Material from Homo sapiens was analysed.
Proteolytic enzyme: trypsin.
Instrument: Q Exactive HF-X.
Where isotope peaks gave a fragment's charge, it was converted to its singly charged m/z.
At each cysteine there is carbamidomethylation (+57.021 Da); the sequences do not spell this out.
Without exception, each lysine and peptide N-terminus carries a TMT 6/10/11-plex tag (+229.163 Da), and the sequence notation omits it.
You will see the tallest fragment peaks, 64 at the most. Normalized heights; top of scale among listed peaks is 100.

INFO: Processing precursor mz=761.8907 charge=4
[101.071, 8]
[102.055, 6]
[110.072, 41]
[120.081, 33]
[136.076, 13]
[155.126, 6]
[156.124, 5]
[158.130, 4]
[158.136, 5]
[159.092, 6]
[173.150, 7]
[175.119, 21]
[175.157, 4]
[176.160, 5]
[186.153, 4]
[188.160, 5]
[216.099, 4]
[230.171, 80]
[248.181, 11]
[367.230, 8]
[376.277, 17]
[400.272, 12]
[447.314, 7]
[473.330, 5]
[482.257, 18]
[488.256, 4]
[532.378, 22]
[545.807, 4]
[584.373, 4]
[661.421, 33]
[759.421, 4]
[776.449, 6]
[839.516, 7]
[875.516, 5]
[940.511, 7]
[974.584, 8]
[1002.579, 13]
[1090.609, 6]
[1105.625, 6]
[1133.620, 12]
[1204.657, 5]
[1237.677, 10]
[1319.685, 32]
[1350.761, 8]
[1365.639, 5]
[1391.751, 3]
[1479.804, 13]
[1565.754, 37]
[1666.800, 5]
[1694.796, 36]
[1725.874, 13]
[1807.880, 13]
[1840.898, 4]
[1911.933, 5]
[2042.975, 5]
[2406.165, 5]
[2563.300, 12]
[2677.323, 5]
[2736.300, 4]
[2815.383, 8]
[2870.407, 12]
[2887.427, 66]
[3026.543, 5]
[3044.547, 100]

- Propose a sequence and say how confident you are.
  HDKYMADMDELFSQVDEKR, 0.99

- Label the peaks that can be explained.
  imm. Q: 101.071
imm. E: 102.055
imm. H: 110.072
imm. F: 120.081
imm. Y: 136.076
y1: 175.119
int(SQ): 216.099
tag ion: 230.171
b1: 367.230
b2: 482.257
y2: 532.378
y7++: 545.807
y3: 661.421
y4-NH3: 759.421
y4: 776.449
b3: 839.516
y5: 875.516
a4: 974.584
b4: 1002.579
y7: 1090.609
a5: 1105.625
b5: 1133.620
b6: 1204.657
y8: 1237.677
b7: 1319.685
y9: 1350.761
y10: 1479.804
b9: 1565.754
a10: 1666.800
b10: 1694.796
y12: 1725.874
b11: 1807.880
y13: 1840.898
y14: 1911.933
y15: 2042.975
y17: 2563.300
precursor: 3044.547

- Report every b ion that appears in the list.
  b1, b2, b3, b4, b5, b6, b7, b9, b10 and b11.

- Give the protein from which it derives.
  E3 ubiquitin-protein ligase CHIP (STUB1, Q9UNE7), residues 204 to 222.

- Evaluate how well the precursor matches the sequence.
  By calculation the m/z is 761.8911, which means an error of -0.5 ppm.